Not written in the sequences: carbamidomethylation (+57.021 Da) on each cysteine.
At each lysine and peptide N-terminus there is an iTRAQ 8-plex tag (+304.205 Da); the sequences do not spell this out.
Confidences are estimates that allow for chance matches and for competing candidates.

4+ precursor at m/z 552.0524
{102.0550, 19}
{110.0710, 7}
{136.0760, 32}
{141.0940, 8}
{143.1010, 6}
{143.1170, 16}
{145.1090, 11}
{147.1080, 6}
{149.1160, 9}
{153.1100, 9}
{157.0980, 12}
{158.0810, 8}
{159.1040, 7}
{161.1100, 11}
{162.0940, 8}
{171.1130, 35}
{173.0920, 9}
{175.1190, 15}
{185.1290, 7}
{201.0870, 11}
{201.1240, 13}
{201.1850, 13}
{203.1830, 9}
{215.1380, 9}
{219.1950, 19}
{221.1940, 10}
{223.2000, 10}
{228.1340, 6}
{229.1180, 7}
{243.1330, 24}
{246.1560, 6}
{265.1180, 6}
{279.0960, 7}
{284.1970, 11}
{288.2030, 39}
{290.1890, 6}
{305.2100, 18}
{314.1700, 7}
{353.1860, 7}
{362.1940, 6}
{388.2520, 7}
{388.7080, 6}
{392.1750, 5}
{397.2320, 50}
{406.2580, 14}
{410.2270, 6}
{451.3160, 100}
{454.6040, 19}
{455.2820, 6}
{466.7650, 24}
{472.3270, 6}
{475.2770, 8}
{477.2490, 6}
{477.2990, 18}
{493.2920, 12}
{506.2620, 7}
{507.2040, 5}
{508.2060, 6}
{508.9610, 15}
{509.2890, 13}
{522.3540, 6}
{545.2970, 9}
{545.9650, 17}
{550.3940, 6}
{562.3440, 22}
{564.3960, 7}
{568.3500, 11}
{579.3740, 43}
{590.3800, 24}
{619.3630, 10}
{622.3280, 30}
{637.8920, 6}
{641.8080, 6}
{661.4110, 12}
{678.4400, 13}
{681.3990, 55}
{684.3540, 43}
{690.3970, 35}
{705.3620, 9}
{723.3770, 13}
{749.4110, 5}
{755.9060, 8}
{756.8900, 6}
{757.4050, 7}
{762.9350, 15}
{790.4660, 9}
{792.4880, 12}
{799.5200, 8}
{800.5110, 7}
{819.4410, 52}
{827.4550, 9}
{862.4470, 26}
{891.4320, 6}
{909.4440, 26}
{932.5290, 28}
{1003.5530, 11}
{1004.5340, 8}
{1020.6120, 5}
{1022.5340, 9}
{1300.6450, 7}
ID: TSETADLYDLNVQK (99%)
Modifications: only the fixed ones
Backbone bonds with an ion: 12 of 13
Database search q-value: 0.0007
Source protein: Uncharacterized protein (PTTT1_LOCUS33491, A0A8J9SB50)
Protein positions: 62-75
Protein's organism: Phaeodactylum tricornutum
Measured neutral mass: 2204.180 Da
Residues the ladder does not order: A5-D6
Ion assignments: 102.0550 imm. E, 136.0760 imm. Y, 290.1890 y2^2+, 305.2100 intact tag, 406.2580 b1, 451.3160 y1, 475.2770 b2-H2O, 493.2920 b2, 507.2040 internal DLYD, 562.3440 y2-NH3, 579.3740 y2, 622.3280 b3, 661.4110 y3-NH3, 678.4400 y3, 705.3620 b4-H2O, 723.3770 b4, 792.4880 y4, 891.4320 b6-H2O, 909.4440 b6, 1003.5530 y6-NH3, 1004.5340 b7-H2O, 1020.6120 y6, 1022.5340 b7, 1300.6450 b9

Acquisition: Sample from Phaeodactylum tricornutum. Sample details: material: cells. The proteins underwent trypsin digestion. Source instrument: LTQ Orbitrap Velos.